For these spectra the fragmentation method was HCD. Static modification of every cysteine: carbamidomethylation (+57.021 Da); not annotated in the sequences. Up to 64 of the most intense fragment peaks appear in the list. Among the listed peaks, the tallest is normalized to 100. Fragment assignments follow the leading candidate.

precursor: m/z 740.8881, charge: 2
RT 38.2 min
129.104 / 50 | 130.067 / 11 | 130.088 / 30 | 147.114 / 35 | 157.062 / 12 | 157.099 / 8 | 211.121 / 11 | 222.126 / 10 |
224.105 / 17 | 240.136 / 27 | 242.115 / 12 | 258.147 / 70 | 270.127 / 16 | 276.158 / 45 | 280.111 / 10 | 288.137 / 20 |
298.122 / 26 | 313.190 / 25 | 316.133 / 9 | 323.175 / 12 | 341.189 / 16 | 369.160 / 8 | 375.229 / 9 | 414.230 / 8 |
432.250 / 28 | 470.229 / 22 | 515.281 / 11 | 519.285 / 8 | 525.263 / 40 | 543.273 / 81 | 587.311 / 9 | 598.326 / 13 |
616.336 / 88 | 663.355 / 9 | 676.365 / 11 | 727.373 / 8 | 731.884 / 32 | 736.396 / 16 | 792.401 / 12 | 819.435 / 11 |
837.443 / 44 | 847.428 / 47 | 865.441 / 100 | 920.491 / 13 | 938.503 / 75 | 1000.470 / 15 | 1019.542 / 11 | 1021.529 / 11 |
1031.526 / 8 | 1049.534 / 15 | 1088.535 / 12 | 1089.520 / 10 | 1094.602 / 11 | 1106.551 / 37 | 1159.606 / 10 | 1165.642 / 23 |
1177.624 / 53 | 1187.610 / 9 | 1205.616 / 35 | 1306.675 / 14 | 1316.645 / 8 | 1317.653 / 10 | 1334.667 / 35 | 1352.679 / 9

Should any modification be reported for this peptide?
No, nothing to report.

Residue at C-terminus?
K (lysine).

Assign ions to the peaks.
y1-18 at 129.104, y1-17 at 130.088, y1 at 147.114, GV internal at 157.099, PSG-18 internal at 224.105, PSG internal at 242.115, y2-18 at 258.147, y2 at 276.158, a2 at 288.137, b2-18 at 298.122, b2 at 316.133, PPQ internal at 323.175, b3-18 at 369.160, y3 at 375.229, WAR internal at 414.230, y4 at 432.250, PSGVE internal at 470.229, a4 at 515.281, y5 at 519.285, b9(2+) at 525.263, b4 at 543.273, y6-18 at 598.326, y6 at 616.336, y12(2+) at 676.365, y7-17 at 727.373, precursor-18(2+) at 731.884, a7 at 837.443, b7-18 at 847.428, b7 at 865.441, y9-18 at 920.491, y9 at 938.503, a9 at 1021.529, b9-18 at 1031.526, b9 at 1049.534, b10-18 at 1088.535, b10-17 at 1089.520, y10 at 1094.602, b10 at 1106.551, y11 at 1165.642, a11 at 1177.624, b11-18 at 1187.610, b11 at 1205.616, a12 at 1306.675, b12-18 at 1316.645, b12-18 iso1 at 1317.653, b12 at 1334.667

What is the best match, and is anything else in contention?
EWARPPQPSGVEK
How sure: confident, 99%
Lower-ranked matches: none found

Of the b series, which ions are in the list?
b2, b4, b7, b9, b10, b11 and b12.

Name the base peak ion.
m/z 865.441 = b7; the first 7 residues (EWARPPQ), charge 1+.

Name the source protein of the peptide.
Sulfotransferase 1C2 (SULT1C2, O00338), residues 84 to 96.

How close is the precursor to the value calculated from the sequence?
Computed m/z 740.8808, giving +9.9 ppm error.